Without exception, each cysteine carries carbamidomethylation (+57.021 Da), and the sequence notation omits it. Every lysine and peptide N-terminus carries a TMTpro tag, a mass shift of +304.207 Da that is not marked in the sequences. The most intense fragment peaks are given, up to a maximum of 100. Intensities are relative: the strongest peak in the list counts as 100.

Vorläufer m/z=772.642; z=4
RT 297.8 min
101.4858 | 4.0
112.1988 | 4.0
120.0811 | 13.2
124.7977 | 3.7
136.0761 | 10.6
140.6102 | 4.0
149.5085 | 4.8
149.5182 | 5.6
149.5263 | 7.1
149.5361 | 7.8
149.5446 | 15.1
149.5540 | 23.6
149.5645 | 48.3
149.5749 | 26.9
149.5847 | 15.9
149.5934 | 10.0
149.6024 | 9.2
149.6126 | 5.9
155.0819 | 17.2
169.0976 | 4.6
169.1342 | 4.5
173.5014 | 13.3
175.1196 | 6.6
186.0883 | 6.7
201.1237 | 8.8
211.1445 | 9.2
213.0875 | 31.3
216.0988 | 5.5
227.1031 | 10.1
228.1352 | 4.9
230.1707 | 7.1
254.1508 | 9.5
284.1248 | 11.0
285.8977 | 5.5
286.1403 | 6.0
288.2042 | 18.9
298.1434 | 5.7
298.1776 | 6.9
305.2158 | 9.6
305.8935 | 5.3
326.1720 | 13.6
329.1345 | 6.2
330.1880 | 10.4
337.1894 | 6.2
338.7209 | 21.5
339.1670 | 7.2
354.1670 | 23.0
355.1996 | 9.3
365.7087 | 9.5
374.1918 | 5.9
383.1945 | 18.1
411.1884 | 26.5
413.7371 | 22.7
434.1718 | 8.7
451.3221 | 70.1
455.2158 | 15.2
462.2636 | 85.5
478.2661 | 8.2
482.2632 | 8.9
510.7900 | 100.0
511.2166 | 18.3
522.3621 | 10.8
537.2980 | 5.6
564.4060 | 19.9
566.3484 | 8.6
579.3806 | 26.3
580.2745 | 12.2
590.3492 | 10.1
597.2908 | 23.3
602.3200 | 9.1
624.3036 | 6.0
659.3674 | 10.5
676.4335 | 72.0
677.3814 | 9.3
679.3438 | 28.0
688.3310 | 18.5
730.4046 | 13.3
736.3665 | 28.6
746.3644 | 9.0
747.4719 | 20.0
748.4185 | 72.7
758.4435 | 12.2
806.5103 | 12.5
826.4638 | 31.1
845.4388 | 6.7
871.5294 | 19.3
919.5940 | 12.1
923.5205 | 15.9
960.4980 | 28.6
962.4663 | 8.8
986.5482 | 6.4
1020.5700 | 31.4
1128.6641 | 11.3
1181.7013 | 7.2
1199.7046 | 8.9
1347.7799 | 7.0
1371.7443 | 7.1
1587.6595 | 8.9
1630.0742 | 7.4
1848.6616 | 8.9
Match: DCVGPEVENACANPAAGTVILLEN(+0.98)LR (85%); none of these (15%)
Molecular formula: C124[13C]7H216N34[15N]2O45S2; Calculated monoisotopic mass: 3086.5337 Da; Bonds covered: 10 of 25; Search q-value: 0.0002; Protein: Phosphoglycerate kinase 1 (Pgk1, P09411); Protein positions: 98-123; Species: Mus musculus
Ions assigned: y_1+ (175.1196) | y_2+ (288.2042) | whole tag (305.2158) | b_2+ (580.2745) | b_3+ (679.3438) | b_4+ (736.3665) | y_6+ (758.4435) | y_7+ (871.5294) | b_6+ (962.4663) | y_10+ (1128.6641) | y_11-H2O+ (1181.7013) | y_11+ (1199.7046)

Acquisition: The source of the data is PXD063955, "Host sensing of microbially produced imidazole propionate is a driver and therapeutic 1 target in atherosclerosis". The sample material stems from Mus musculus. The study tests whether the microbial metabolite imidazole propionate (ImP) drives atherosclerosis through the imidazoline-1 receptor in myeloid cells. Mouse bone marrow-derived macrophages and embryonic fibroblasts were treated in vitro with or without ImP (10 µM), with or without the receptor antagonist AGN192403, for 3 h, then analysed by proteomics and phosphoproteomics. enzyme=trypsin. Instrument = Orbitrap Fusion; fragmentation = HCD.